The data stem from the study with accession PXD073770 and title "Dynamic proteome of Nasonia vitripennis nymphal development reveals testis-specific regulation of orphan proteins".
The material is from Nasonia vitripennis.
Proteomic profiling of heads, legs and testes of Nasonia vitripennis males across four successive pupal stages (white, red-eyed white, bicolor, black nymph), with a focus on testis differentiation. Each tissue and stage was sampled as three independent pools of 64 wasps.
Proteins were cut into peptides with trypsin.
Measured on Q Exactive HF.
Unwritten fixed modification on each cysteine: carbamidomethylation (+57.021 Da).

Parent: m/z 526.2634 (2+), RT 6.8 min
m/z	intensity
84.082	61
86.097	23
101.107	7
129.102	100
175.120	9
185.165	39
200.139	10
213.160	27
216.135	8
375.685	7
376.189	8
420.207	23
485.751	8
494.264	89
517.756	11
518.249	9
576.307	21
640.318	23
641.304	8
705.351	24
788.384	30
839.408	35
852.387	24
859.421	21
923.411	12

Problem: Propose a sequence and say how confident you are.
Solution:
#1 KAM(ox)ESINSR [confident]

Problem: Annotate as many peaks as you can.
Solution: 84.082 (imm(K-NH3)) | 86.097 (imm(L/I)) | 101.107 (a1) | 175.120 (y1) | 200.139 (b2) | 376.189 (y3) | 494.264 (prec-CH4SO++) | 517.756 (prec-NH3++) | 576.307 (y5) | 705.351 (y6) | 788.384 (y7-CH4SO) | 852.387 (y7) | 859.421 (y8-CH4SO) | 923.411 (y8)